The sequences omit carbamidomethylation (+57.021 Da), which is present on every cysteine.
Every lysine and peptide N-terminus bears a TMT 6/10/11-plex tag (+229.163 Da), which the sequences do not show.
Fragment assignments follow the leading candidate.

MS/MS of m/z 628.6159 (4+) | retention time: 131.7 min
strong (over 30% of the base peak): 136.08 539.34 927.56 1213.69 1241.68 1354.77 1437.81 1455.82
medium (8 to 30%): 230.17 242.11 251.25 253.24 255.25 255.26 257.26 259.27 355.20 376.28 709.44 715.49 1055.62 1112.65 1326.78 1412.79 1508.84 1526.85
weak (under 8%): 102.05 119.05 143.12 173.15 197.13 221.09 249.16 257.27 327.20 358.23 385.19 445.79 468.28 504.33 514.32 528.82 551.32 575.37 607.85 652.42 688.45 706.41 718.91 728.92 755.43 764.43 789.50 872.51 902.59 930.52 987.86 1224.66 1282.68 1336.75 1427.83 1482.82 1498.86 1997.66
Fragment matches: 102.05 = immonium E; 136.08 = immonium Y; 221.09 = internal YG; 230.17 = intact tag; 358.23 = b1+; 376.28 = y1+; 528.82 = y7++; 539.34 = y2+; 652.42 = y3+; 709.44 = y4+; 715.49 = b2+; 728.92 = y11++; 872.51 = y5+; 927.56 = b4+; 930.52 = b13++; 1055.62 = b5+; 1112.65 = b6+; 1213.69 = a7+; 1224.66 = b7-NH3+; 1241.68 = b7+; 1326.78 = a8+; 1336.75 = b8-H2O+; 1354.77 = b8+; 1427.83 = a9+; 1437.81 = b9-H2O+; 1455.82 = b9+; 1498.86 = a10+; 1508.84 = b10-H2O+; 1526.85 = b10+
Plausible peptides:
1. QKPDQGELTALYGLYK: 99%
Modifications: only the fixed ones; Chemical formula: C107[13C]12H190N23[15N]3O32; Error: -0.3 ppm; Explained intensity: 75%; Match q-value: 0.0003; Species: Cyprinodon variegatus; Measured neutral mass: 2510.434 Da

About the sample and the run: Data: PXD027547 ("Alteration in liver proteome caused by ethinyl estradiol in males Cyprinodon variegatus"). Species sampled: Cyprinodon variegatus. Sample details: run type: fraction series; material: liver; sex: male; TMT mix: 5 ethinyl estradiol 100 ng/L pools and 5 solvent control (DMSO) pools; time: 7 days exposure. Digested with trypsin. The mass spectrometer used for acquisition was LTQ Orbitrap Elite.